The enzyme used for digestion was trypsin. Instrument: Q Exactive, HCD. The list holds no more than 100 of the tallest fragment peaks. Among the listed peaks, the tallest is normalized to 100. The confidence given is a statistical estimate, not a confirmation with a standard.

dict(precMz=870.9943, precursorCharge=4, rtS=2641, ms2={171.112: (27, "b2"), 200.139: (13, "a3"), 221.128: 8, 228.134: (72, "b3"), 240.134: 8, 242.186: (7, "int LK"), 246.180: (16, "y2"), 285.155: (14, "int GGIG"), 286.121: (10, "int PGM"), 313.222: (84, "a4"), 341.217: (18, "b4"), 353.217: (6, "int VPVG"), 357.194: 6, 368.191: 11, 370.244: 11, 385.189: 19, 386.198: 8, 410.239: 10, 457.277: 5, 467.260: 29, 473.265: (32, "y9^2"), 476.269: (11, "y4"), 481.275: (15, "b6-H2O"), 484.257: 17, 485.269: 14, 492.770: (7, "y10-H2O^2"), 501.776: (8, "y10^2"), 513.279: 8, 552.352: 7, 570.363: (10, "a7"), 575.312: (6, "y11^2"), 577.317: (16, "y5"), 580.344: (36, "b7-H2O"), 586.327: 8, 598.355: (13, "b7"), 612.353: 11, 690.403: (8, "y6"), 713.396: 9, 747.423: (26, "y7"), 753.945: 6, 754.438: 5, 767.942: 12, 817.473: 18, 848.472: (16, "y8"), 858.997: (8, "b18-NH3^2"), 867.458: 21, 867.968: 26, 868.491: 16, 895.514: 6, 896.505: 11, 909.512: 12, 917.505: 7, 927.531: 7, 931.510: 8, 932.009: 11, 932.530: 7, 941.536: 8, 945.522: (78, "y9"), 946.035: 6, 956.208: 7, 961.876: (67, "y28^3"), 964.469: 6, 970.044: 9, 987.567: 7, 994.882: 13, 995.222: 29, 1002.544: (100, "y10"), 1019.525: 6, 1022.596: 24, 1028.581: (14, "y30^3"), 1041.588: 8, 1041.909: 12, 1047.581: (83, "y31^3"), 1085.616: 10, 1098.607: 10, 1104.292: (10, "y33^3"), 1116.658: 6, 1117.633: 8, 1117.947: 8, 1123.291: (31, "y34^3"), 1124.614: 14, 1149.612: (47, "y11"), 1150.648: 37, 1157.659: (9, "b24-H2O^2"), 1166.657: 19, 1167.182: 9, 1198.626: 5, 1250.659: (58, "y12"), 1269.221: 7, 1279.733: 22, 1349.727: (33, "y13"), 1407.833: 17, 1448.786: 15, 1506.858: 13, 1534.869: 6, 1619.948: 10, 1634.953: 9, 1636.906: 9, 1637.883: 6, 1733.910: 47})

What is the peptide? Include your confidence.
IGGIGTVPVGRVETGVLKPGMLVTFGPTGLTTEVK
Confidence: 0.98